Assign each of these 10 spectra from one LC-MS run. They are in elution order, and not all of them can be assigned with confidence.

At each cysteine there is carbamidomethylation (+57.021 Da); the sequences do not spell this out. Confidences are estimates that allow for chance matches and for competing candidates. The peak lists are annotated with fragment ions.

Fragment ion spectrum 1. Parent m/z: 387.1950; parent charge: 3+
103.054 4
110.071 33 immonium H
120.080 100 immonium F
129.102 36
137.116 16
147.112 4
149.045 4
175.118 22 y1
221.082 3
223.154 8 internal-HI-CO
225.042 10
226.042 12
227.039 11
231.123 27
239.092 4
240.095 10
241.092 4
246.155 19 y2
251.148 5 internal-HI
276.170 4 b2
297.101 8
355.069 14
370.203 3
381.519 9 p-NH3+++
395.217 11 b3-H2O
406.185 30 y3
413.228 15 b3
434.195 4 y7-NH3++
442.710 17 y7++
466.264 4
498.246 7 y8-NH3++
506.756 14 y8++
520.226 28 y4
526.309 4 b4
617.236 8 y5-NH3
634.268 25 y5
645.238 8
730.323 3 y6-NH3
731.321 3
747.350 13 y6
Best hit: FKHINNCAR [high, 99%]
Bond coverage: 8 of 8
Protein match: Protein IMPACT (IMPACT, Q9P2X3)
Protein positions: 278-286
Species: Homo sapiens

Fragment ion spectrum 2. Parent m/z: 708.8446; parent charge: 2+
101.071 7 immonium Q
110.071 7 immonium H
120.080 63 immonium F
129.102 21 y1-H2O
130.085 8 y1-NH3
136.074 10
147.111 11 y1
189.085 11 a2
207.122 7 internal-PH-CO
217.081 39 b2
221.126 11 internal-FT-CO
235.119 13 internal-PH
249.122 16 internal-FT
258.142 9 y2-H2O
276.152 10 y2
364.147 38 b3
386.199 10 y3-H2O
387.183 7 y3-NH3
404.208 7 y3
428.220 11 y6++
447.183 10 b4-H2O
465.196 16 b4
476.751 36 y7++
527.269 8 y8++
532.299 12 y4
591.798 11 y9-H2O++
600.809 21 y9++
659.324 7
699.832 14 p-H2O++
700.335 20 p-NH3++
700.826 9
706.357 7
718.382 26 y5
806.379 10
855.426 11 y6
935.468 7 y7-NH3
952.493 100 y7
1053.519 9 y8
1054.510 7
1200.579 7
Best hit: TDFTPHWKQEK [high, 99%]
Bond coverage: 9 of 10
Protein match: Transcriptional repressor p66-beta (GATAD2B, Q8WXI9)
Protein positions: 425-435
Species: Homo sapiens

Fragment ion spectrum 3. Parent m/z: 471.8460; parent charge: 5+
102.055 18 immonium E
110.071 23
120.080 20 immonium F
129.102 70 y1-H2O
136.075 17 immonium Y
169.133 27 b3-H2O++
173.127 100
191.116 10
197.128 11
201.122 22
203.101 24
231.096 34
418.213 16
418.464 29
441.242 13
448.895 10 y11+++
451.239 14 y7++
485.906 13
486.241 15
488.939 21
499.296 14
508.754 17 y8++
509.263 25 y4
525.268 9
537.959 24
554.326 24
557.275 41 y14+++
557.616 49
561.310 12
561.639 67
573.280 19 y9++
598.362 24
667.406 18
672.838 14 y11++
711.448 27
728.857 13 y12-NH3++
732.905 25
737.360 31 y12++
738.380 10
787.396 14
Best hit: IKLSDEPVEAKEDYTKFNTK [fairly high, 90%]
Bond coverage: 7 of 19
Protein match: Ribonuclease H2 subunit B (RNASEH2B, Q5TBB1)
Protein positions: 249-268
Species: Homo sapiens

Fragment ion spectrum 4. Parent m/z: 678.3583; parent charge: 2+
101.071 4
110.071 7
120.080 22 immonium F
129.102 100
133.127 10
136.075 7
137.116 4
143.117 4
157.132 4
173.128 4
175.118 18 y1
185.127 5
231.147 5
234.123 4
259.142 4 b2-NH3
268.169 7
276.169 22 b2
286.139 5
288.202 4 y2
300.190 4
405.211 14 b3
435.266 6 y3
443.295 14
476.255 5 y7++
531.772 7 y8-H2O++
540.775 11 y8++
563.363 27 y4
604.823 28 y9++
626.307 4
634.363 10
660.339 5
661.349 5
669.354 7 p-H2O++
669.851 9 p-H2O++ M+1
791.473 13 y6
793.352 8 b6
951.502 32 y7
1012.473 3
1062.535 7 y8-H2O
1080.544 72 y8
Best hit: FKECLDKFLR [high, 99%]
Bond coverage: 8 of 9
Protein match: N-alpha-acetyltransferase 15, NatA auxiliary subunit (NAA15, Q9BXJ9)
Protein positions: 306-315
Species: Homo sapiens

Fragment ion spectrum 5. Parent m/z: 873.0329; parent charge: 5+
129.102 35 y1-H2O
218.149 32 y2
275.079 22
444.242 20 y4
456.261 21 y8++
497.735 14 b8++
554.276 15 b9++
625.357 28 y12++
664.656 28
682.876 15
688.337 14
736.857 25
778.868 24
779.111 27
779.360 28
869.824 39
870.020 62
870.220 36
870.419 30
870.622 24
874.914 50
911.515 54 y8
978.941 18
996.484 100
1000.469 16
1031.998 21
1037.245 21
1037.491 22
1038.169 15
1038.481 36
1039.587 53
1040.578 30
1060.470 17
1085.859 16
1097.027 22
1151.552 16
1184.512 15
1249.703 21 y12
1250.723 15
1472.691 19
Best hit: KNNHQEDKIEFDNEVDKVKQDANCVNPLGAPEKLPEAK [low, 60%]

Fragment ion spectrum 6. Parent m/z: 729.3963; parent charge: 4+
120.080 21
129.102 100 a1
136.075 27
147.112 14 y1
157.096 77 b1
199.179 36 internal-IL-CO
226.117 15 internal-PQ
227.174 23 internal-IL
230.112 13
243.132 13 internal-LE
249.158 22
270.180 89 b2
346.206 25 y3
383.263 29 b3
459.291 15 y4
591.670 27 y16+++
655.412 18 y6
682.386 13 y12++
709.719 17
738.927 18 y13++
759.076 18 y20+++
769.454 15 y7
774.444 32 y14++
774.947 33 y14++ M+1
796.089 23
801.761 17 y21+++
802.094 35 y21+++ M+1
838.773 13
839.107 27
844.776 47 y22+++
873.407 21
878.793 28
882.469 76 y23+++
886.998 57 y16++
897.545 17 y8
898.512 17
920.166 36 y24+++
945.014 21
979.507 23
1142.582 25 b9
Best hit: (+43.01)-LILEQMQKDPQALSEHLKNPVIAQK [high, 99%]
Bond coverage: 15 of 24
Protein match: Stress-induced-phosphoprotein 1 (STIP1, P31948)
Protein positions: 506-530
Species: Homo sapiens

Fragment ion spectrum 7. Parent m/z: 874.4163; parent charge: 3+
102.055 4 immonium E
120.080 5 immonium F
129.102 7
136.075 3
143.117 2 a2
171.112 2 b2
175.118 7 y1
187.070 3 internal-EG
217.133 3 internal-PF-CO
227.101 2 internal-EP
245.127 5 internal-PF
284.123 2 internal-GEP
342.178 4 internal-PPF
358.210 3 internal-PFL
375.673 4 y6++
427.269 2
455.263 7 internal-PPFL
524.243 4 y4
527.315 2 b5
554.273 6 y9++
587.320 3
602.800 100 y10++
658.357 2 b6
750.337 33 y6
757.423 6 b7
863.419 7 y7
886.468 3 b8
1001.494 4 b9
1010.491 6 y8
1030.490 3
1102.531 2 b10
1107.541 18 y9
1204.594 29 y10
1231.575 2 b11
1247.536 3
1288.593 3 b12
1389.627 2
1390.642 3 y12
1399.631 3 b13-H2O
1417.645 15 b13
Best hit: AVKLDMVEDTEGEPPFLPESFDR [high, 99%]
Bond coverage: 16 of 22
Protein match: tRNA (cytosine(72)-C(5))-methyltransferase NSUN6 (NSUN6, Q8TEA1)
Protein positions: 297-319
Species: Homo sapiens

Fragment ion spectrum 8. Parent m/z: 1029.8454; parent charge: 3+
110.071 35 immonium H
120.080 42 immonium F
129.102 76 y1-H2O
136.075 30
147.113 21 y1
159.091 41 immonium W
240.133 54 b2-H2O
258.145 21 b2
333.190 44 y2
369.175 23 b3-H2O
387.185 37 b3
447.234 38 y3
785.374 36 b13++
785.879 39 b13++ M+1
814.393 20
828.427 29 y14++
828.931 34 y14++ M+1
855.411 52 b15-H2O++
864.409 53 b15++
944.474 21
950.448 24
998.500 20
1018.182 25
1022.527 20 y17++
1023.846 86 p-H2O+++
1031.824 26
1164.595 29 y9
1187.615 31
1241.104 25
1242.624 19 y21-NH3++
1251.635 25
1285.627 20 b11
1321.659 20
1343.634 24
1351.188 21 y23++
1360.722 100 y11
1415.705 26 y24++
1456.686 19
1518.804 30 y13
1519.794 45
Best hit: EKEAEEAEKQLFHGTPVTIENFLNWK [fairly high, 90%]
Bond coverage: 11 of 25
Protein match: RWD domain-containing protein 1 (RWDD1, Q9H446)
Protein positions: 130-155
Species: Homo sapiens

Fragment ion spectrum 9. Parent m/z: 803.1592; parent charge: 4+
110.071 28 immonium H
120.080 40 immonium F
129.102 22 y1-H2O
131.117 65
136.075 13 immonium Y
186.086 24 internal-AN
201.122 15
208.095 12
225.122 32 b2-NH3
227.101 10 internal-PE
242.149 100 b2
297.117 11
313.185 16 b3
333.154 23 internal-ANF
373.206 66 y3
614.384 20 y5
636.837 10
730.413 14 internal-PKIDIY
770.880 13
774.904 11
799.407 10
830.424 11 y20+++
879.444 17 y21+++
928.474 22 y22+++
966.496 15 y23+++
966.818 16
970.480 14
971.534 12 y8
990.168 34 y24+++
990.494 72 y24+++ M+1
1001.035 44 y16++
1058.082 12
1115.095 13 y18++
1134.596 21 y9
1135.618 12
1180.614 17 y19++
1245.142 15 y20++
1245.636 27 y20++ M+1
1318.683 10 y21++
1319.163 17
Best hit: LQANFFEMDIPKIDIYHYELDIKPEK [fairly high, 90%]
Bond coverage: 12 of 25
Protein match: Protein argonaute-2 (AGO2, Q9UKV8)
Protein positions: 40-65
Species: Homo sapiens

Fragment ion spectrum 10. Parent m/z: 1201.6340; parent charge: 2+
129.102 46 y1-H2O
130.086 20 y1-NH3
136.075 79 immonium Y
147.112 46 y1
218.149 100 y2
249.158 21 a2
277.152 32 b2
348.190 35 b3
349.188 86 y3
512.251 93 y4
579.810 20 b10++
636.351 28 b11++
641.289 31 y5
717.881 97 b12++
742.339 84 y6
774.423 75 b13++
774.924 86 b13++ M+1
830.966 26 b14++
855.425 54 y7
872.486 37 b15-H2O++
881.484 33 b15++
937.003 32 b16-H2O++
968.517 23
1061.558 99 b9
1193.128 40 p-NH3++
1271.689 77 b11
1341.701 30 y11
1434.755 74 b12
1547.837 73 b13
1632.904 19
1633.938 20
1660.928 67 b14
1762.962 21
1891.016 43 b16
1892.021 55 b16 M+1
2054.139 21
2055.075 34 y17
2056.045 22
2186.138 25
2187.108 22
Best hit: LYAVVTREEPIYIITEYMAK [high, 99%]
Bond coverage: 13 of 19
Protein match: Tyrosine-protein kinase Lyn (LYN, P07948)
Protein positions: 305-324
Species: Homo sapiens

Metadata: Material from Homo sapiens was analysed. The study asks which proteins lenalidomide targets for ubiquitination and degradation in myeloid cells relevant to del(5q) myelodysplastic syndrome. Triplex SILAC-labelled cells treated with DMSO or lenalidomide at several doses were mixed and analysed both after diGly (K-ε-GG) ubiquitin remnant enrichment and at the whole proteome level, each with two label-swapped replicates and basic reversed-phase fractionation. Conditions of this sample: extract: whole proteome; method: triplex SILAC (light/medium/heavy), basic reversed-phase fractionation, Q Exactive; silac mix: light lenalidomide 1 uM, medium lenalidomide 10 uM, heavy DMSO; fraction: 23. Digestion: trypsin. Which fragmentation method? HCD.